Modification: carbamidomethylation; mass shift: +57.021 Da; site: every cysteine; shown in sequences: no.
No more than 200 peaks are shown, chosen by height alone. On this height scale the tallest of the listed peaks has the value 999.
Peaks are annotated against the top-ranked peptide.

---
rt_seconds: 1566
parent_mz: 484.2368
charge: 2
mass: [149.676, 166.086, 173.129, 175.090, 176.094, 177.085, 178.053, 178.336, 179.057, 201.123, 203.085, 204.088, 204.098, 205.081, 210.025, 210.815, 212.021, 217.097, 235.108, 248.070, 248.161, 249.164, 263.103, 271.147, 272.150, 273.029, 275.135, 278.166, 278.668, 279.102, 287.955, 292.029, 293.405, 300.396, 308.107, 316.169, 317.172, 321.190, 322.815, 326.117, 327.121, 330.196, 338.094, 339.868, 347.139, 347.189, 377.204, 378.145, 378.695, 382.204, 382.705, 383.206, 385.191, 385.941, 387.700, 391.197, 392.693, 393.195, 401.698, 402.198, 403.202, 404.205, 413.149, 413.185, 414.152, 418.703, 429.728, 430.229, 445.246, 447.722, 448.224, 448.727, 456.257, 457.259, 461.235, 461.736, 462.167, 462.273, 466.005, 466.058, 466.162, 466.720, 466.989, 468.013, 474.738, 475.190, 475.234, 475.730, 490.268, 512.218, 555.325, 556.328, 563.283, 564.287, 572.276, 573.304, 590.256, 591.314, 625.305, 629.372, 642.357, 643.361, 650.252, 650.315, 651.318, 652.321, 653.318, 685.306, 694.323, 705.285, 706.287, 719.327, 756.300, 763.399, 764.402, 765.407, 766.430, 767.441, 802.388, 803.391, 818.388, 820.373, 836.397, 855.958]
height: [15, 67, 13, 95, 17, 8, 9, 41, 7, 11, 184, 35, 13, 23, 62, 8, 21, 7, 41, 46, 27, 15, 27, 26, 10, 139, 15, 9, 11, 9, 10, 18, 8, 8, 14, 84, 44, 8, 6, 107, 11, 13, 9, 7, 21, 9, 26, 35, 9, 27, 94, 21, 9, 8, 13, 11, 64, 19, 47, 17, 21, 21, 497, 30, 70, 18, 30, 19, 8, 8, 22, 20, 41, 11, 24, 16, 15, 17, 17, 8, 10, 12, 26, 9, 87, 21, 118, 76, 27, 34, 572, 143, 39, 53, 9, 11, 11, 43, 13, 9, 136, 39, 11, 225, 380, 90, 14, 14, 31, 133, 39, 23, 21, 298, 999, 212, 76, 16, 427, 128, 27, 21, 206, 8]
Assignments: 166.09 = y1; 326.12 = y2; 413.15 = y3; 512.22 = y4; 625.31 = y5; 456.26 = b4; 555.33 = b5; 278.17 = b5^2+; 642.36 = b6; 802.39 = b7; 401.70 = b7^2+; 308.11 = y2-H2O; 392.69 = b7-H2O^2+; 475.23 = parent-H2O^2+; 347.14 = VSC internal; 327.12 = y2 M+1; 393.20 = b7-H2O^2+ M+1; 402.20 = b7^2+ M+1; 414.15 = y3 M+1; 457.26 = b4 M+1; 556.33 = b5 M+1; 643.36 = b6 M+1; 803.39 = b7 M+1
Candidates:
1. RGELVSCF (confidence 98%)
Modifications: only the fixed ones
Calculated monoisotopic mass: 966.4593 Da
Mass error: -0.3 ppm
Backbone bonds with an ion: 5 of 7
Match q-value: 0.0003
Termini: one end was not made by the enzyme

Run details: The origin of the sample is Staphylococcus aureus. Activity-based protein profiling was used to find active retaining glycosidases in methicillin-resistant Staphylococcus aureus as possible drug targets. Live USA300 JE2 cells were labelled with a cocktail of three biotinylated glycosidase probes or with DMSO vehicle, in three biological replicates, and the probe-bound proteins were enriched on streptavidin and identified by LC-MS/MS. Candidate enzymes were then tested by CRISPRi silencing for growth, biofilm formation and virulence. Sample details: strain: USA300 JE2; material: cells; medium: tryptic soy agar with 100 mM MgCl2; time: 24 h growth; extract: streptavidin enrichment of probe-labelled proteins. Proteins were subjected to digestion with trypsin. The spectra come from LTQ Orbitrap, and fragmentation was by CID.